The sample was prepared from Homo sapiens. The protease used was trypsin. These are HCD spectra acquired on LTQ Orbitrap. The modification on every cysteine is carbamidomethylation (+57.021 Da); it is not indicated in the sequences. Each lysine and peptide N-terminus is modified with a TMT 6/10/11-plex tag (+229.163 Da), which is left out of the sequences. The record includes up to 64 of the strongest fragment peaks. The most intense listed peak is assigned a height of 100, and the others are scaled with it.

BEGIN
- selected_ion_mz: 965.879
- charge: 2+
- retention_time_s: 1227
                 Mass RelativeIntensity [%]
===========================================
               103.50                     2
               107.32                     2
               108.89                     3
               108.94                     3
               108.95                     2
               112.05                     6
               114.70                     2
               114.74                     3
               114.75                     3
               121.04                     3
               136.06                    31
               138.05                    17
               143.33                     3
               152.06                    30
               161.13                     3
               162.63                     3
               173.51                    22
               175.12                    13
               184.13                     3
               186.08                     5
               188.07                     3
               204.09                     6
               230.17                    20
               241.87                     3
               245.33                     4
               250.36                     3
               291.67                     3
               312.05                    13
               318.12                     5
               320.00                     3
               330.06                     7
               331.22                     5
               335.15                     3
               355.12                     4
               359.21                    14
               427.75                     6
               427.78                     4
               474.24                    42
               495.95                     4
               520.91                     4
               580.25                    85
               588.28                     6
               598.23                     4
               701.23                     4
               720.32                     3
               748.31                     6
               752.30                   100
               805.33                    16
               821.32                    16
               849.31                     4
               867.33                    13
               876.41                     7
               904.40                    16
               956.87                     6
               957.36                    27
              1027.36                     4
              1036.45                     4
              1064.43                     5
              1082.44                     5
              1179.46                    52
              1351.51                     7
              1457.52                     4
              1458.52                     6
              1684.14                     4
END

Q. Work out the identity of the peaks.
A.
175.12	y1 +R
335.15	y2 +C
580.25	y5 +GST
752.30	y7 +GD
867.33	y8 +N[Deamidated]
1027.36	y9 +C
1457.52	y13
359.21	b1 +E
474.24	b2 +D
588.28	b3 +N
748.31	b4 +C
805.33	b5 +G
904.40	b6 +V
1064.43	b7 +C
1179.46	b8 +N[Deamidated]
1351.51	b10 +GD
318.12	y2-NH3
849.31	y8-H2O
331.22	a1
720.32	a4
876.41	a6
956.87	p-H2O 2+
957.36	p-NH3 2+
230.17	intact tag
1458.52	y13 iso1

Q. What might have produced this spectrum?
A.
* EDNCGVCN[Deamidated]GDGSTCR | almost certain, 99%

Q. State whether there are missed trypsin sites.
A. Missed cleavages: none.

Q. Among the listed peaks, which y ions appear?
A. y1, y2, y5, y7, y8, y9 and y13.

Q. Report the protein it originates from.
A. ADAMTS-like protein 1 (ADAMTSL1, Q8N6G6), residues 172 to 186.